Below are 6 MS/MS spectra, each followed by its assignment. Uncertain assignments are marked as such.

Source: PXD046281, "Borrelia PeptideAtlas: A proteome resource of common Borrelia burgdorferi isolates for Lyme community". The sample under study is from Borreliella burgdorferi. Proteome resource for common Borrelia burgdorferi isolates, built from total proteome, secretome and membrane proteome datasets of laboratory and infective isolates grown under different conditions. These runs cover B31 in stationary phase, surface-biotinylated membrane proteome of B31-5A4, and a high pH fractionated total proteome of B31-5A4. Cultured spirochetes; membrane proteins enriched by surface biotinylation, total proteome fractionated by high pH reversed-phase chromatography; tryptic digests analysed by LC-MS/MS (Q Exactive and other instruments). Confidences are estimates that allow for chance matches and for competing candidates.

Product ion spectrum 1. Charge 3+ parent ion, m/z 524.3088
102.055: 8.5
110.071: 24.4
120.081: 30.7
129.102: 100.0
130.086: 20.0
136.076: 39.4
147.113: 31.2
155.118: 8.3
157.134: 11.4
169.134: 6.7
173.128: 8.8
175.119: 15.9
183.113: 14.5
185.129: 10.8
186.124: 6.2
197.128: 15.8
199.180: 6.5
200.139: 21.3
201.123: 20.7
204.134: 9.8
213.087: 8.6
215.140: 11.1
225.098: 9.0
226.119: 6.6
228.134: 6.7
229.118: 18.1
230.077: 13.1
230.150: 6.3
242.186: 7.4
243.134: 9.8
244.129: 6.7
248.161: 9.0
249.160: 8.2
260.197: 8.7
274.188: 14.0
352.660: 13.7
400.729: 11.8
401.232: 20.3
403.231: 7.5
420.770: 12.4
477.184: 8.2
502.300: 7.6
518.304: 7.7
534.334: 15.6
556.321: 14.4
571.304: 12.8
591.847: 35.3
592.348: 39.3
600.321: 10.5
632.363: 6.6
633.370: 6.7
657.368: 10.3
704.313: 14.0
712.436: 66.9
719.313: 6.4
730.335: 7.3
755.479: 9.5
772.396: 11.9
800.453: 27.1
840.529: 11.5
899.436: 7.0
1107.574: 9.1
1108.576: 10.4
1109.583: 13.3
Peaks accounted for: no ion series assigned
Top candidate: unidentified

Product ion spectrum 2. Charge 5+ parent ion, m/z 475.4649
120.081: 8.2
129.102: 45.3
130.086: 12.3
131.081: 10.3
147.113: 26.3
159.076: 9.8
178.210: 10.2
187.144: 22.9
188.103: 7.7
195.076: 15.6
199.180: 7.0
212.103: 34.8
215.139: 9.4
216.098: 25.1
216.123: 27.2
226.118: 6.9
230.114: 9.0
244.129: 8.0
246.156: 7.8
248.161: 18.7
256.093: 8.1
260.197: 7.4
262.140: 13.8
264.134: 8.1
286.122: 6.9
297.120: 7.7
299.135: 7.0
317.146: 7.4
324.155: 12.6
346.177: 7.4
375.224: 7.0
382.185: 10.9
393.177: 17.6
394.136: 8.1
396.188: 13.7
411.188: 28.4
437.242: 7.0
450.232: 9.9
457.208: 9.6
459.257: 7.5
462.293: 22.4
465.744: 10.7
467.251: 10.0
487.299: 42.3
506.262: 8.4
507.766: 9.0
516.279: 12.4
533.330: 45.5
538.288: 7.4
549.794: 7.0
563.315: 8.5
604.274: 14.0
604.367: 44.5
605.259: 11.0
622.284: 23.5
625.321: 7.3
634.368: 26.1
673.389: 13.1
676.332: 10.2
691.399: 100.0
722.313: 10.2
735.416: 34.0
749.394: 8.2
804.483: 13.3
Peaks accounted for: no ion series assigned
Top candidate: none found

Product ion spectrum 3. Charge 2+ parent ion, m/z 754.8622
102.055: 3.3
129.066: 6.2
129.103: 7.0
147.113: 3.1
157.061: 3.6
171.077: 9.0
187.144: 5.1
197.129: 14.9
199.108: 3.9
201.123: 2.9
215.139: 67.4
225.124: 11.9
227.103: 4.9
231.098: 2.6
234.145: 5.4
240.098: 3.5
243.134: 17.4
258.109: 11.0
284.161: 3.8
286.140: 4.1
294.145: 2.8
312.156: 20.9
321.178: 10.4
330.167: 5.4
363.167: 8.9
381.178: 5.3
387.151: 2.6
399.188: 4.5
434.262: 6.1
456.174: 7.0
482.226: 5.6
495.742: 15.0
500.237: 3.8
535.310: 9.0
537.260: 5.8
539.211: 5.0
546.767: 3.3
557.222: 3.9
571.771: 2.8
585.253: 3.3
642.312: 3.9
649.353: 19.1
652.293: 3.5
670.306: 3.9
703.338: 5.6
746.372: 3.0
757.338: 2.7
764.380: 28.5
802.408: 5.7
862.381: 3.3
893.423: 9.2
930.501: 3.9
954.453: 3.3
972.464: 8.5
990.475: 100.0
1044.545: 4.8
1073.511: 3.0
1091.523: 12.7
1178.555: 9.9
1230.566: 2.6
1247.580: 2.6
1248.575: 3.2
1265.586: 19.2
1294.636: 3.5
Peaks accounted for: y9+ at 990.48, a2+ at 215.14, y7+ at 764.38, b3-H2O+ at 312.16, y12+ at 1265.59, y6+ at 649.35, b2+ at 243.13, y9++ at 495.74, y10+ at 1091.52, b2-H2O+ at 225.12, y3+ at 321.18, y11+ at 1178.56, y8+ at 893.42, y5+ at 535.31, y9-H2O+ at 972.46, y1-H2O+ at 129.10, int PEN[Deamidated]N at 456.17, y4+ at 434.26, y10-H2O++ at 537.26, b3+ at 330.17, y2+ at 234.15, int PE at 227.10, b4-H2O+ at 399.19, int STP at 286.14, int PEN[Deamidated]NTL at 670.31, int PEN[Deamidated]NT at 557.22, int TP at 199.11, b5-H2O+ at 500.24, a1+ at 102.06, y12-H2O+ 13C at 1248.58, y1+ at 147.11, y7-H2O+ at 746.37, y10-H2O+ at 1073.51, int IS at 201.12, y12-H2O+ at 1247.58
Top candidate: EISSTPEN[Deamidated]NTLSSK as its M+1 isotope
Est. probability: 95%
Lower-ranked matches: EISSTPENN[Deamidated]TLSSK as its M+1 isotope [5%]
These differ only in where the modification sits.
Mods: deamidation on N8
Formula: C61H102N16O28
Matched intensity: 76%

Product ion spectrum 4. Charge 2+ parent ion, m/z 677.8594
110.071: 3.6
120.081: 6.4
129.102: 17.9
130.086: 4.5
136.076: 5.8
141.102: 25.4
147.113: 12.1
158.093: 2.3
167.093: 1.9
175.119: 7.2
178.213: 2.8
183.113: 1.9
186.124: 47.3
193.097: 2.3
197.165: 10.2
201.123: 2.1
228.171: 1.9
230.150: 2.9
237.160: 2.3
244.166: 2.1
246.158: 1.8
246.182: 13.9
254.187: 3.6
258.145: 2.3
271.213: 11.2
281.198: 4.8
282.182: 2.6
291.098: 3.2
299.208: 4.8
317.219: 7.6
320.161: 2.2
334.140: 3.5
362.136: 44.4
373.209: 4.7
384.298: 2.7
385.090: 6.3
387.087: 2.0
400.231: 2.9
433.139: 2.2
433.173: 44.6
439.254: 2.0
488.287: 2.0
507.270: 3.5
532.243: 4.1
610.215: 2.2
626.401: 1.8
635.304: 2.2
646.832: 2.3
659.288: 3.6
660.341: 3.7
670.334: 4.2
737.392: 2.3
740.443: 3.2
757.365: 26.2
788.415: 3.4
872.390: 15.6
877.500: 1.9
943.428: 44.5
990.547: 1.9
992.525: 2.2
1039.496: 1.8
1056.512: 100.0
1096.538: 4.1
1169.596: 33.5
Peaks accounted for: no ion series assigned
Top candidate: not identified

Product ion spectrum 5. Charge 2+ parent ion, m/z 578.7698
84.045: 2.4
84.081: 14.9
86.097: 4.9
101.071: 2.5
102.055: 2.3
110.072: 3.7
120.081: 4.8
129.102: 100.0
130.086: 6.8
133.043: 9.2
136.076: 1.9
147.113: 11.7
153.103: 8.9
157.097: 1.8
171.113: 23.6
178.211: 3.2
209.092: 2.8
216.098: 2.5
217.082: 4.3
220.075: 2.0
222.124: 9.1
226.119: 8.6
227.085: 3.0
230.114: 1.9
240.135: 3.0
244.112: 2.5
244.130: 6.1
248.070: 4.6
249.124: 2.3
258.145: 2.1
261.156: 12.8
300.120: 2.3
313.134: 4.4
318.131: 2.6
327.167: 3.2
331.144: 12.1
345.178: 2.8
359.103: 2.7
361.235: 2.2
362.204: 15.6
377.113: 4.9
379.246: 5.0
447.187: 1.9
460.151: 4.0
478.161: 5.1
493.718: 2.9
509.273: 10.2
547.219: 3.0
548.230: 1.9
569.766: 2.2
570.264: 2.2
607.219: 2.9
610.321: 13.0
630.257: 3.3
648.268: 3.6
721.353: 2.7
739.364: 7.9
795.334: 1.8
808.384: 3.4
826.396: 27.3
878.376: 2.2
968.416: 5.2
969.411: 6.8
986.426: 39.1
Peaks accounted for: y1-H2O+ at 129.10, y8+ at 986.43, y7+ at 826.40, b1+ at 171.11, y3+ at 362.20, imm. K-NH3 at 84.08, y5+ at 610.32, y2+ at 261.16, b2+ at 331.14, y1+ at 147.11, y4+ at 509.27, imm. C(cam) at 133.04, y6+ at 739.36, y1-NH3+ at 130.09, y2-NH3+ at 244.13, y8-H2O+ at 968.42, int C[Carbamidomethyl]SET at 478.16, int C[Carbamidomethyl]SE at 377.11, imm. F at 120.08, int C[Carbamidomethyl]S at 248.07, b2-H2O+ at 313.13, int SE at 217.08, b5+ at 648.27, y7-H2O+ at 808.38, b5-H2O+ at 630.26, b4+ at 547.22, y8++ at 493.72, y3-NH3+ at 345.18, int C[Carbamidomethyl]SE-H2O at 359.10, y6-H2O+ at 721.35, int SET at 318.13, int TN at 216.10, imm. E-H2O at 84.05, int SET-H2O at 300.12, int TF at 249.12, imm. E at 102.06, p-H2O++ 13C at 570.26, p-H2O++ at 569.77, b7-H2O+ at 878.38, int C[Carbamidomethyl]S-CO at 220.08, b4+ 13C at 548.23, b6+ at 795.33
Top candidate: [Acetyl]-KC[Carbamidomethyl]SETFTNK
Est. probability: 99%
Mods: acetylation on the N-terminus and carbamidomethylation on C2
Formula: C48H77N13O18S
Matched intensity: 82%

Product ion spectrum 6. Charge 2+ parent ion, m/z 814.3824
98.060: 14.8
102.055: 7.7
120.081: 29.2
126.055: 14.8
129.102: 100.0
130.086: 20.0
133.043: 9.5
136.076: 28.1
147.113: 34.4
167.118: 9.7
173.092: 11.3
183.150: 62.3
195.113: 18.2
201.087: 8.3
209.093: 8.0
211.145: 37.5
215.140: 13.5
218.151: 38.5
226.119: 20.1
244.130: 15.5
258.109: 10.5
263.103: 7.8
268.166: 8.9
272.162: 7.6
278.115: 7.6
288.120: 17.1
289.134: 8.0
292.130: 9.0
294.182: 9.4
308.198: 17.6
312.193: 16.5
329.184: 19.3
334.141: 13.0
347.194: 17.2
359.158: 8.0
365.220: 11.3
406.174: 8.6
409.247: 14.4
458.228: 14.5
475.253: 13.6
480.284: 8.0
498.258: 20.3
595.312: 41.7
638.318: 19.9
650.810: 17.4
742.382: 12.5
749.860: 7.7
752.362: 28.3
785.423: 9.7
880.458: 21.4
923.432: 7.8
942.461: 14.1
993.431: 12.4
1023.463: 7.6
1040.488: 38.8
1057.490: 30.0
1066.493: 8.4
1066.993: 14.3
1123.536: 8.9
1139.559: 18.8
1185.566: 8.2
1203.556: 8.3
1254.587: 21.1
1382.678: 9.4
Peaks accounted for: y1-H2O+ at 129.10, y8+ at 1040.49, y2+ at 218.15, y1+ at 147.11, y6+ at 752.36, imm. Y at 136.08, y7+ at 880.46, y10+ at 1254.59, y1-NH3+ at 130.09, y5+ at 638.32, y3-H2O+ at 329.18, y9+ at 1139.56, y3+ at 347.19, y4-NH3+ at 458.23, y4+ at 475.25, imm. C(cam) at 133.04, y11+ at 1382.68, int NYQ at 406.17, int DKD at 359.16, a1+ at 102.06, y8-NH3+ at 1023.46
Top candidate: EDKDVC[Carbamidomethyl]KNYQEAK as its M+1 isotope
Est. probability: 90%
Mods: carbamidomethylation on C6
Formula: C67H107N19O26S
Matched intensity: 43%